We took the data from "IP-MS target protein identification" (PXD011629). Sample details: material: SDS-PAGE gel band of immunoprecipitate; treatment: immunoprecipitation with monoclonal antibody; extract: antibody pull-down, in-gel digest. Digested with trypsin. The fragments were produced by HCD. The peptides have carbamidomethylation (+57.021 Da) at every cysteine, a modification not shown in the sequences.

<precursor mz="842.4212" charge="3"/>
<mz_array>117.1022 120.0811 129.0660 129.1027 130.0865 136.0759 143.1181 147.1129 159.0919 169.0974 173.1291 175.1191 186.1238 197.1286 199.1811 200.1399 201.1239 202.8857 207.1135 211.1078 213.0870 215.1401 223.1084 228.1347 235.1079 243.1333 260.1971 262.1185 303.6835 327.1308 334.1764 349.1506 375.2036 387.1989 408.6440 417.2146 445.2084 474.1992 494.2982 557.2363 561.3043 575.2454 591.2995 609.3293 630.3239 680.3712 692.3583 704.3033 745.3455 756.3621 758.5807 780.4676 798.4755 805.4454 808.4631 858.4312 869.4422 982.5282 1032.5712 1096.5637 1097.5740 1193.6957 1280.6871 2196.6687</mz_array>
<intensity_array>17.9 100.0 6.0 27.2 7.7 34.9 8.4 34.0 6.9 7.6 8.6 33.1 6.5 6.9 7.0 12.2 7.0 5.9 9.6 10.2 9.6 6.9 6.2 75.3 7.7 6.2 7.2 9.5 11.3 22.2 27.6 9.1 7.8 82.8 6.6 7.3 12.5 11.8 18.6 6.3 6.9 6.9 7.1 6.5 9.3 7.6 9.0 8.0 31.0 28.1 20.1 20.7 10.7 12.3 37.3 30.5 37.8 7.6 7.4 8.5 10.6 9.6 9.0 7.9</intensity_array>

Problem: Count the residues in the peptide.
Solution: 21 residues.

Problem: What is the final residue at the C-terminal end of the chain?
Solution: K, lysine.

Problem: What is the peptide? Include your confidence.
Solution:
#1 VQYGIFPDNFTFNLLM[Oxidation]DSFIK [0.99]

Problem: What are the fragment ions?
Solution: 147.1129 y1, 260.1971 y2, 494.2982 y4, 609.3293 y5, 756.3621 y6, 869.4422 y7, 982.5282 y8, 1096.5637 y9, 228.1347 b2, 561.3043 b5, 129.1027 y1-H2O, 130.0865 y1-NH3, 692.3583 y6-CH4SO, 805.4454 y7-CH4SO, 1032.5712 y9-CH4SO, 1280.6871 y11-CH4SO, 211.1078 b2-NH3, 200.1399 a2, 327.1308 int(PDN), 334.1764 int(YGI), 349.1506 int(QYG), 375.2036 int(FNL), 474.1992 int(FPDN), 575.2454 int(PDNFT), 120.0811 Imm-F, 136.0759 Imm-Y, 1097.5740 y9 iso1